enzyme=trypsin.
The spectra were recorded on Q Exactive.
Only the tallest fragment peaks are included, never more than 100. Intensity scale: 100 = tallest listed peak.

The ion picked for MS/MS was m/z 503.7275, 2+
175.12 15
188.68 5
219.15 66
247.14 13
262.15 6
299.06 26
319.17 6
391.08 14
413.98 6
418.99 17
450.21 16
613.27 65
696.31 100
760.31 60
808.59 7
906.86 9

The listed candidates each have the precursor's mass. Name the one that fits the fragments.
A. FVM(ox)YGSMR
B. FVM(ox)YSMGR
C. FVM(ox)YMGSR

Candidate C, FVM(ox)YMGSR.

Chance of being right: 99%
Fragment annotation:
- y1, 175.12
- a2, 219.15
- b2, 247.14
- y2, 262.15
- y3, 319.17
- y4, 450.21
- y5, 613.27
- y6-CH4SO, 696.31
- y6, 760.31